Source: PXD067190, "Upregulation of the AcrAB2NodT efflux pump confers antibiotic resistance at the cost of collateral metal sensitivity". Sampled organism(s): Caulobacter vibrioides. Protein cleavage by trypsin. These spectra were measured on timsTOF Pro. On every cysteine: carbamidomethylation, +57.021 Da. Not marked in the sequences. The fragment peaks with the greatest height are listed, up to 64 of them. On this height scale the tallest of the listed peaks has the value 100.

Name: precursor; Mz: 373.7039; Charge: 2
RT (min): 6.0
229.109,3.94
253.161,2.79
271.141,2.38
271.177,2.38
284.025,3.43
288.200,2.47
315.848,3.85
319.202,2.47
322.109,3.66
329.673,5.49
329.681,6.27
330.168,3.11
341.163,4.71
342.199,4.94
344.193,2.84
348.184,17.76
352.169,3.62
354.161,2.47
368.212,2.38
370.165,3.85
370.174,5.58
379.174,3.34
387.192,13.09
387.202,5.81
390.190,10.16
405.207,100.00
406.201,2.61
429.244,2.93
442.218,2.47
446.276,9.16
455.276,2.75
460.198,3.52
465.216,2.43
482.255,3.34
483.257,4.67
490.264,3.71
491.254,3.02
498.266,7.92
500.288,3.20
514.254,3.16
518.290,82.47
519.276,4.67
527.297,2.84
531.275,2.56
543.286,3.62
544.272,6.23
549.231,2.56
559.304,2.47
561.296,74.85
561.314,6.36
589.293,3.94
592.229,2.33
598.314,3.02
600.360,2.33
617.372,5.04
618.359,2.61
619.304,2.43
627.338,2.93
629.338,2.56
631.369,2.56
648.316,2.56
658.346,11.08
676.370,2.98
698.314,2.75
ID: EVIGSGGK [confident]
Calculated monoisotopic mass: 745.3970 Da
Matched intensity: 43%
Bond coverage: 5 of 7
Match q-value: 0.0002
From protein: Polyribonucleotide nucleotidyltransferase (pnp, Q9AC32)
Residues: 569-576
Taxon: Caulobacter vibrioides
Precursor neutral mass: 745.393 Da
Order not fixed by the main ion series: S5-G6, G7-K8
What each peak is: 348.184 -> y4, 405.207 -> y5, 518.290 -> y6, 617.372 -> y7, 342.199 -> b3, 543.286 -> b6, 387.202 -> y5-H2O, 500.288 -> y6-H2O